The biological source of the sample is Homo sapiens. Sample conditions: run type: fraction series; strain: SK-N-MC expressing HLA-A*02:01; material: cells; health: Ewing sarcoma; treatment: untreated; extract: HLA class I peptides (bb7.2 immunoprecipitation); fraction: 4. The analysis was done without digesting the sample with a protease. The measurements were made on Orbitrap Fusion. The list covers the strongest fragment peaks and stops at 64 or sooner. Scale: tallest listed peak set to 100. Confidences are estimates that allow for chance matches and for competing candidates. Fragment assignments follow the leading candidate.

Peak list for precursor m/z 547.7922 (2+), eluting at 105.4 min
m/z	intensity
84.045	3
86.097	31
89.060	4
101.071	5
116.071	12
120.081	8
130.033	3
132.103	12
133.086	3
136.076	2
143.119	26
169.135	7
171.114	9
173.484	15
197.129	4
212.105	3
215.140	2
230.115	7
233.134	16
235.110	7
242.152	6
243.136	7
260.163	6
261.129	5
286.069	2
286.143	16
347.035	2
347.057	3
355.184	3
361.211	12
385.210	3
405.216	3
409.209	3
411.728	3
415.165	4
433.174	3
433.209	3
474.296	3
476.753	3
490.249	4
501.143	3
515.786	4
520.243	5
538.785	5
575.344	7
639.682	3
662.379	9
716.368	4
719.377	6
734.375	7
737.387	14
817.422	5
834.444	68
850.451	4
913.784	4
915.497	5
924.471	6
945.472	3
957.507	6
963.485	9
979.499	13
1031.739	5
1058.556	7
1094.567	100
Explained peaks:
| m/z | ion |
|---|---|
| 132.103 | y1+ +L |
| 260.163 | y2+ +Q |
| 361.211 | y3+ +T |
| 474.296 | y4+ +L |
| 575.344 | y5+ +T |
| 662.379 | y6+ +S |
| 924.471 | y8+ +DF |
| 171.114 | b2+ +GL |
| 286.143 | b3+ +D |
| 433.209 | b4+ +F |
| 520.243 | b5+ +S |
| 734.375 | b7+ +TL |
| 963.485 | b9+ +TQ |
| 242.152 | y2-H2O+ |
| 243.136 | y2-NH3+ |
| 716.368 | b7-H2O+ |
| 817.422 | b8-H2O+ |
| 945.472 | b9-H2O+ |
| 143.119 | a2+ |
| 405.216 | a4+ |
| 538.785 | parent-H2O++ |
| 84.045 | imm Q-NH3 |
| 86.097 | imm L/I |
| 101.071 | imm Q |
| 120.081 | imm F |
Potential peptides: {"GLDFSTLTQL": 0.99}
Mods: none
Calculated mass: 1093.5655 Da
Explained intensity: 37%
Cleavages seen: 8 of 9
Precursor neutral mass: 1093.570 Da
Order not shown by the fragments: G1-L2